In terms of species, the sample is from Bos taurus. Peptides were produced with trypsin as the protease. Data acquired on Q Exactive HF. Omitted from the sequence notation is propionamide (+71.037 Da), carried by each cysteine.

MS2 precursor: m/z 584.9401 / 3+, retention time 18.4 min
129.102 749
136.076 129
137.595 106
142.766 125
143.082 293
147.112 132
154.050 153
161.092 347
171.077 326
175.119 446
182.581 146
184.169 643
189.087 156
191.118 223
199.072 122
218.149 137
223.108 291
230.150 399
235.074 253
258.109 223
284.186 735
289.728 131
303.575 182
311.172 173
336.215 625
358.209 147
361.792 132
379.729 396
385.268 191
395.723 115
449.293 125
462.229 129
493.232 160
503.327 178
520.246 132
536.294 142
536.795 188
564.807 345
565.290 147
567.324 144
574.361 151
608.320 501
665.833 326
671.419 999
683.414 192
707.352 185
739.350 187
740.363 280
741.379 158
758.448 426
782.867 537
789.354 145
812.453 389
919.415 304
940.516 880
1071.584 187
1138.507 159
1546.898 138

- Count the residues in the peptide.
  The peptide has 17 residues.

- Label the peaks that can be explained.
  y6+: 671.42
y6++: 336.22
y15++: 782.87
y12++: 608.32
y1+: 175.12
y7+: 758.45
y7++: 379.73
a2+: 161.09
y11++: 564.81
b2-H2O+: 171.08
y13++: 665.83
int SM[Oxidation]: 235.07
b3-H2O+: 258.11
y10++ isotope: 536.80
y14++: 739.35
y10+: 1071.58
y14-CH4SO++: 707.35
y4+: 503.33
y14+++: 493.23
b2+: 189.09
y5+: 574.36
y10++: 536.29

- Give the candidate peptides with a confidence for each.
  {"STSM[Oxidation]DSGPSESPASLKR": "99%"}